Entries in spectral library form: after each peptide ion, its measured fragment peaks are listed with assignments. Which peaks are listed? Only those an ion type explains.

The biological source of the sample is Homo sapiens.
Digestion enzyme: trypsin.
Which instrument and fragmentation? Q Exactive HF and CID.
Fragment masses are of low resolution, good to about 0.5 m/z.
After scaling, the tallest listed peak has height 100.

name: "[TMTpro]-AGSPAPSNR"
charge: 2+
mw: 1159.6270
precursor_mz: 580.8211
mz: [572.05,688.39,785.37,520.35,641.33,376.21,986.47,456.24,473.26,786.29,728.38,433.26,348.19,689.38,502.30,872.46,521.24,642.30,987.48,624.25,272.12]
height: [100,93,57,45,41,38,31,30,23,13,13,12,11,10,7,7,6,5,5,4,4]
annotation: ["prec-H2O++","b5","y8","b3","y6","y3 or b1","b8","y4-NH3","y4","y8 isotope","y7","b2","a1","b5 isotope","b3-H2O","b7","b3 isotope","y6 isotope","b8 isotope","y6-NH3","y2-NH3"]
Reliability: near certain, 99%

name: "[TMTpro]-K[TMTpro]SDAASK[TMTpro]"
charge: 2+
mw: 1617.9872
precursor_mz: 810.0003
mz: [939.58,680.38,737.45,882.47,801.21,538.35,1081.66,1010.63,940.60,795.53,451.32,1168.57,609.44,681.41,738.36,824.58,1082.73,883.33,452.41,1169.55,709.57]
height: [100,79,43,31,30,25,23,20,19,17,16,15,13,11,8,6,6,5,5,5,5]
annotation: ["b3","y4","b1","y6","prec-H2O++","y2","b5","b4","b3 isotope","y5","y1","b6","y3","y4 isotope","b1 isotope","b2","b5 isotope","y6 isotope","y1 isotope","b6 isotope","a1"]
Reliability: near certain, 99%

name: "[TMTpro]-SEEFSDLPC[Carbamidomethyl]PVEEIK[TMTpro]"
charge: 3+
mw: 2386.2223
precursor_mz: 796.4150
mz: [638.66,1112.51,1113.52,451.29,564.34,969.39,509.99,999.43,693.42,822.43,912.67,1018.55,650.31,783.57,1369.60,1019.57,1000.43,452.32,694.48,848.20,1275.68,565.32,651.40,823.49,556.68,769.38]
height: [100,73,58,49,25,22,19,17,17,17,16,15,14,14,13,11,11,10,9,9,8,7,6,6,5,4]
annotation: ["y8++","b7","b7 isotope","y1","y2","b14++","y6++","b6","y3","y4","b13++","y6","b3","b11++","b9","y6 isotope","b6 isotope","y1 isotope","y3 isotope","b12++","y8","y2 isotope","b3 isotope","y4 isotope","b7++","a4"]
Reliability: near certain, 99%